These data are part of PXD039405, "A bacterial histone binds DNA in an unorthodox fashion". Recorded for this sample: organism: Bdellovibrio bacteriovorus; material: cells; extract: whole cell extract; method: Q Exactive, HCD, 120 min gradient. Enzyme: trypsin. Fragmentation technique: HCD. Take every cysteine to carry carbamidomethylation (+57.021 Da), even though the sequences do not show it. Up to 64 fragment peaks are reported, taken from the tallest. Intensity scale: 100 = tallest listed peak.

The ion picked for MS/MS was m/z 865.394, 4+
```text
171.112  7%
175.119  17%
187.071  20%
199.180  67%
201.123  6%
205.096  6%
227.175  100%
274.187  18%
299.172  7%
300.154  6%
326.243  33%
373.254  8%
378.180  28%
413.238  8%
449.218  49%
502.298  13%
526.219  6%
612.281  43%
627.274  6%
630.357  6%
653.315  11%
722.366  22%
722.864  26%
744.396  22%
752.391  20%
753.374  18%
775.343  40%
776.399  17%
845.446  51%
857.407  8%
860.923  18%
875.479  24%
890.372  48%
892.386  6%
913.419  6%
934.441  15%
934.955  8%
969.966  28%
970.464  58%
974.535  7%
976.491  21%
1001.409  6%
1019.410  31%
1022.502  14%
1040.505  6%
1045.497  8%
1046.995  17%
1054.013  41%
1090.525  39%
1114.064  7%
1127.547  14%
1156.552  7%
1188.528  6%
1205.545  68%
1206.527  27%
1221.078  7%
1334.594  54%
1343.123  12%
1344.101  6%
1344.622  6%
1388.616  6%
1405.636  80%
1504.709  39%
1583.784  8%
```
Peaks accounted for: 378.180: y3, 449.218: y4, 612.281: y5, 775.343: y6, 890.372: y7, 1019.410: y8, 1188.528: y22(2+), 227.175: b2, 653.315: b6, 752.391: b7, 1583.784: b16, 860.923: b17(2+), 934.441: b18(2+), 969.966: b19(2+), 1054.013: b21(2+), 1127.547: b22(2+), 201.123: y2-NH3, 1001.409: y8-H2O, 199.180: a2, 187.071: int. GE, 205.096: int. FG, 970.464: b19(2+) M+1
Candidates, best first:
1. IISSDHVTTESGTGVVHM[Oxidation]APAFGEEDYYACAK [0.99]
PTMs: oxidation on M18 | Chemical formula: C149H224N38O53S2 | Cleavages seen: 16 of 31 | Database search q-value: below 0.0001 | Protein: Isoleucine--tRNA ligase (ileS, Q6MKX0) | Taxon: Bdellovibrio bacteriovorus | Stretches of unproven order: S3-H6, T8-E10, S11-V16, P20-A21, G23-E24, C30-K32